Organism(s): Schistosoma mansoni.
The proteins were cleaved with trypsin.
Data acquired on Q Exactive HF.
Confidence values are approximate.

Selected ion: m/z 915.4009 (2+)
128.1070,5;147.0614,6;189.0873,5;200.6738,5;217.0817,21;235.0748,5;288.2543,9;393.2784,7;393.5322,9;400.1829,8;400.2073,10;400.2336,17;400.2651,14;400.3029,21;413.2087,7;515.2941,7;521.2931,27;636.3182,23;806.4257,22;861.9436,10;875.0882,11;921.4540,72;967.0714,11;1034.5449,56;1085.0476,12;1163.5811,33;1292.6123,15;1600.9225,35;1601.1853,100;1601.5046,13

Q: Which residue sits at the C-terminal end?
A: The residue is lysine (K).

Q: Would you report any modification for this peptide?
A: Yes, modified as follows: oxidation on M5 and deamidation on N9.

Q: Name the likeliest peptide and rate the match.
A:
1. SESSM[Oxidation]EELN[Deamidated]GIDTSSVK (99%)

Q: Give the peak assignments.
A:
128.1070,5 [n/a];147.0614,6 [n/a];189.0873,5 [a2];200.6738,5 [n/a];217.0817,21 [b2];235.0748,5 [int. SM[Oxidation]];288.2543,9 [n/a];393.2784,7 [n/a];393.5322,9 [n/a];400.1829,8 [n/a];400.2073,10 [n/a];400.2336,17 [n/a];400.2651,14 [n/a];400.3029,21 [n/a];413.2087,7 [n/a];515.2941,7 [n/a];521.2931,27 [y5];636.3182,23 [y6];806.4257,22 [y8];861.9436,10 [n/a];875.0882,11 [n/a];921.4540,72 [y9];967.0714,11 [n/a];1034.5449,56 [y10];1085.0476,12 [n/a];1163.5811,33 [y11];1292.6123,15 [y12];1600.9225,35 [n/a];1601.1853,100 [n/a];1601.5046,13 [n/a]

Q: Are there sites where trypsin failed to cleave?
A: No.